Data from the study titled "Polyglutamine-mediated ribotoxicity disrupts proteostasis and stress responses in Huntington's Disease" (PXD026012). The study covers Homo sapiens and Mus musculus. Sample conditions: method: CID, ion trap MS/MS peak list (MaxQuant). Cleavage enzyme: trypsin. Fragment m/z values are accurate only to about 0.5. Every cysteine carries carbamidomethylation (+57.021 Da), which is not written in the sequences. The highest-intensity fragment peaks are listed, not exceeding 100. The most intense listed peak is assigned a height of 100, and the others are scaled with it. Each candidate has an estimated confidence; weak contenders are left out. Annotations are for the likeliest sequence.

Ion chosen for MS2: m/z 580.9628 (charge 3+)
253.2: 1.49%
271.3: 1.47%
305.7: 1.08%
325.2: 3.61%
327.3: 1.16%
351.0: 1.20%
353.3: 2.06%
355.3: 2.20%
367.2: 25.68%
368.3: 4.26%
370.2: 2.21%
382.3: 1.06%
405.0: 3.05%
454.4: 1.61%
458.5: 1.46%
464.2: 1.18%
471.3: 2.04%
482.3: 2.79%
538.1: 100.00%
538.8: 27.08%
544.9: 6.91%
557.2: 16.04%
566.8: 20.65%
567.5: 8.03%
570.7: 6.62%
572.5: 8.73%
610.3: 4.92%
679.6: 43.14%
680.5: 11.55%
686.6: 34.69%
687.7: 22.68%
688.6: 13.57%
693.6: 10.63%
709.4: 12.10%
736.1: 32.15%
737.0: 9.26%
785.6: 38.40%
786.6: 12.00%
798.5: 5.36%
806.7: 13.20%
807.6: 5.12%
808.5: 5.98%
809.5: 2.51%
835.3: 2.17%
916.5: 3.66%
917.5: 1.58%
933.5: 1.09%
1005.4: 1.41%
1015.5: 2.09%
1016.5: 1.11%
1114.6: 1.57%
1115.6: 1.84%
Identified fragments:
ion	m/z
b3-NH3	353.3
y6^2	355.3
y3	367.2
y3 isotope	368.3
b3	370.2
y7^2	405.0
y4	482.3
b10-H2O^2	557.2
b10^2	566.8
y5	610.3
y12^2	686.6
y6	709.4
y13^2	736.1
y14^2	785.6
y7	808.5
y7 isotope	809.5
b8-NH3	916.5
b8-NH3 isotope	917.5
b8	933.5
b9-NH3	1015.5
b9-NH3 isotope	1016.5
Sequences that fit:
#1 (+43.01)-KVVGCSCVVVKDYGK (highly likely)
Modifications: carbamylation on the N-terminus; Chemical formula: C74H125N21O23S2; Calculated monoisotopic mass: 1739.8699 Da; Precursor mass error: -1.9 ppm; Explained intensity: 40%; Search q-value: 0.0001; Neutral mass: 1739.867 Da; Residues the ladder does not order: G4-V8, Y13-K15